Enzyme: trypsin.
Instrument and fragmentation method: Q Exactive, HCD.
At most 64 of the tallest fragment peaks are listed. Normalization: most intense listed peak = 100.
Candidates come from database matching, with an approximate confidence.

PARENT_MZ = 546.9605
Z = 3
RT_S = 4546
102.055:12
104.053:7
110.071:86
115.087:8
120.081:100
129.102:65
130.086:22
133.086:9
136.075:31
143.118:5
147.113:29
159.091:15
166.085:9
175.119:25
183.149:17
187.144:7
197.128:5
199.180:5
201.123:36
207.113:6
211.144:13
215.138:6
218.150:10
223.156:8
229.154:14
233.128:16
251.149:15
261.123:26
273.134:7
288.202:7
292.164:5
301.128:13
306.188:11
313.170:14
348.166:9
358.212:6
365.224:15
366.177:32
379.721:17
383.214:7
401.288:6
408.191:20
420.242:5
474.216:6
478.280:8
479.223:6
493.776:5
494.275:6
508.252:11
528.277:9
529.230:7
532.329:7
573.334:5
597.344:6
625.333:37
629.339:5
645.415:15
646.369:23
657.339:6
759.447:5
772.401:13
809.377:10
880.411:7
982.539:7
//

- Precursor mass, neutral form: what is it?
  Multiplying (m/z − 1.00728) by 3 gives a neutral mass of 1637.860 Da.

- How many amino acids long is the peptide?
  13 residues long.

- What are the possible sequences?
  DLHYKPLFPYFAK (99%)

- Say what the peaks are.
  110.071,immonium H
120.081,immonium F
129.102,y1-H2O
130.086,y1-NH3
136.075,immonium Y
147.113,y1
183.149,internal-PL-CO
201.123,a2
211.144,internal-PL
218.150,y2
223.156,internal-LH-CO
233.128,internal-PY-CO
251.149,internal-LH
261.123,internal-PY
273.134,internal-HY-CO
292.164,internal-YK
301.128,internal-HY
313.170,y5^2
348.166,b3-H2O
358.212,internal-PLF
366.177,b3
408.191,internal-FPY
528.277,y4
625.333,y5
629.339,a5
657.339,b5
772.401,y6
982.539,y8